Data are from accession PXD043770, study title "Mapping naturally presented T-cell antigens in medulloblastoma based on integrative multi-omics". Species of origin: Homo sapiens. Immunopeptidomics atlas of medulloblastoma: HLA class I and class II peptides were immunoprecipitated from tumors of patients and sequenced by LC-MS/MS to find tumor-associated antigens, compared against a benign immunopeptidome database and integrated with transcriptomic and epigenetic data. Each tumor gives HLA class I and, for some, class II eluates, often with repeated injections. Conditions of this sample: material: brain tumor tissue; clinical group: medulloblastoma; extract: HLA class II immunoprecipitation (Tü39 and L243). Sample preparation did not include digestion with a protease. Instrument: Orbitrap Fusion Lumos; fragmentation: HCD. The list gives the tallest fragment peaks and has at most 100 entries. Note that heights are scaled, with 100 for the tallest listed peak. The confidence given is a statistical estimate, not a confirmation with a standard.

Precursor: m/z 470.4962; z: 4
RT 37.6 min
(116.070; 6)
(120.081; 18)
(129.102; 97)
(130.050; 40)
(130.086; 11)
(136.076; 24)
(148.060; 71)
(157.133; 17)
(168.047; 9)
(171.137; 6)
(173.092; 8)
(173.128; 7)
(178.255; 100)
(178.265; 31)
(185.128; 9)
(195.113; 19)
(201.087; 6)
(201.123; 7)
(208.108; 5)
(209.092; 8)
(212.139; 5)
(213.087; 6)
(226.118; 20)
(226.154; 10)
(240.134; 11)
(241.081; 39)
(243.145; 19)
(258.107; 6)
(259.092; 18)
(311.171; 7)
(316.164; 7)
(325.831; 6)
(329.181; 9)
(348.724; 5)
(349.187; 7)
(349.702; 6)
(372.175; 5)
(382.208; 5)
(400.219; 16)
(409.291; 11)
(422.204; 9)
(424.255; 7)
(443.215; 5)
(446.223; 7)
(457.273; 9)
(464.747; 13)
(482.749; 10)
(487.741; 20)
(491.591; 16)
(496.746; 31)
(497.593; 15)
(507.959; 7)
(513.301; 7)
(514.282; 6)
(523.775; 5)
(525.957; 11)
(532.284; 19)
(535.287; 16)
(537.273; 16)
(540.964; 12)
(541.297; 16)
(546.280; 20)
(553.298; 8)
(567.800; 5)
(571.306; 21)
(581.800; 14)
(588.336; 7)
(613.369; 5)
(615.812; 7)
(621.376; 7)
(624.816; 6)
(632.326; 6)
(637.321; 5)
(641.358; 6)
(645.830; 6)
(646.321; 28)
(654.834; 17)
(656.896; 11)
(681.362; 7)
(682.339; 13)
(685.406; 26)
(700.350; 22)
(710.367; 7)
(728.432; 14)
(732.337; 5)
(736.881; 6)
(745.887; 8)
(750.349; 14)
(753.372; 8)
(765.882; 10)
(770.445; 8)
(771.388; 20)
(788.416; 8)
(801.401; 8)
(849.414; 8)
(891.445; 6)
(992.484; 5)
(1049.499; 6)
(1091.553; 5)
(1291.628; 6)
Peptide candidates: {"KNPKFM(ox)ETVAEKALQE": "99%"}
Modified residues: oxidation on M6
Chemical formula: C82H135N21O27S
Theoretical neutral mass: 1877.9557 Da
Mass error: -0.0 ppm
Explained intensity: 39%
Bond coverage: 10 of 15
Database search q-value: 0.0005
Protein match: Clusterin (CLU, P10909)
Location: 426-441
Precursor neutral mass: 1877.956 Da
Peak assignments:
m/z 148.060: y1
m/z 130.050: y1-18
m/z 496.746: b8^2
m/z 646.321: b11^2
m/z 700.350: y6-17
m/z 571.306: y5-17
m/z 546.280: b9^2
m/z 771.388: y7-17
m/z 226.118: b2-17
m/z 487.741: b8-18^2
m/z 243.145: b2
m/z 259.092: y2-17
m/z 120.081: imm F
m/z 537.273: b9-18^2
m/z 400.219: internal AEKA
m/z 535.287: b14^3
m/z 497.593: b13^3
m/z 581.800: b10^2
m/z 750.349: internal PKFM(ox)ET
m/z 329.181: internal AEK
m/z 788.416: y7
m/z 745.887: b13^2
m/z 446.223: b7^2
m/z 311.171: internal AEK-18
m/z 710.367: b12^2
m/z 588.336: y5
m/z 736.881: b13-18^2
m/z 1291.628: b11
m/z 258.107: y2-18
m/z 891.445: b7
m/z 1091.553: b9
m/z 992.484: b8
m/z 443.215: y4-17
m/z 637.321: b11-18^2
m/z 372.175: y3-17